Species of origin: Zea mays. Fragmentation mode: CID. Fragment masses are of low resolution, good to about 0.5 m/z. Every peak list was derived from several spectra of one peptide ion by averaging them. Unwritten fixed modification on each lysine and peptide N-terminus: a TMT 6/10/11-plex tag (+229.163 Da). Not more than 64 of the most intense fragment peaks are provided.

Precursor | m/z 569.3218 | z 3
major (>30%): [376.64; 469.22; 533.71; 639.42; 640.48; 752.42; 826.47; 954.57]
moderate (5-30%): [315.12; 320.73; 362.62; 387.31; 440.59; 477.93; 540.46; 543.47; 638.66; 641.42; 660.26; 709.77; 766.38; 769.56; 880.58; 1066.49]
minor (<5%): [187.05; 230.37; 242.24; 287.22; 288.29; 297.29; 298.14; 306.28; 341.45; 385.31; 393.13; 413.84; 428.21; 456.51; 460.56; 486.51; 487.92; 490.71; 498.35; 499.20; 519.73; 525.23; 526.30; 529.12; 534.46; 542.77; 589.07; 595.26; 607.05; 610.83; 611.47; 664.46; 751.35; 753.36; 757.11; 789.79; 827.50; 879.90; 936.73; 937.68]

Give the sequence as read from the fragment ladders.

Neutral mass 1704.944 Da (precursor m/z 569.3218, 3+).

y-ion ladder, read starting at the C-terminus, from H2O plus a proton (19.018):
y2 288.29: +269.27 = a gap (could be L/I + R, in either order)
y3 387.31: +99.02 = V
y4 486.51: +99.20 = V
y5 543.47: +56.96 = G
y6 640.48: +97.01 = P
y7 769.56: +129.08 = E
y8 826.47: +56.91 = G
y9 954.57: +128.10 = Q
Going from the last y ion to the whole peptide (MH+): 751.38 = unidentified residues

b ladder, read from the N-terminal end, beginning with a proton (1.007):
b2 540.46: +539.45 = a gap (could be F + Y, or M(+15.99) + Y, after taking off the terminal +229.16, in either order)
b3 639.42: +98.96 = V
b4 752.42: +113.00 = L/I
b5 880.58: +128.16 = Q
b? 1066.49: +185.91 = a gap (could be W, or A + D, or E + G, or S + V, in either order)

That gives [539.45 Da]VLQGEPGVV[269.27 Da]; these steps do not settle the rest. L = Leu or Ile.

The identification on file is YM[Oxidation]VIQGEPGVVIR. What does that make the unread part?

539.45 Da is [TMT6plex]-YM[Oxidation], whose residues add up to 539.262.
269.27 Da is IR, whose residues add up to 269.185.
Total: 1704.944 Da calculated, 1704.944 Da from the precursor.

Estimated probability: 99%
Peak identities: 288.29 [y2]; 320.73 [y6^2]; 385.31 [y7^2]; 387.31 [y3]; 413.84 [y8^2]; 469.22 [b6^2]; 477.93 [y9^2]; 486.51 [y4]; 533.71 [b7^2]; 540.46 [b2]; 543.47 [y5]; 639.42 [b3]; 640.48 [y6]; 641.42 [y6 iso1]; 660.26 [b10^2]; 752.42 [b4]; 753.36 [b4 iso1]; 766.38 [b12^2]; 769.56 [y7]; 826.47 [y8]; 827.50 [y8 iso1]; 880.58 [b5]; 954.57 [y9]; 1066.49 [b7]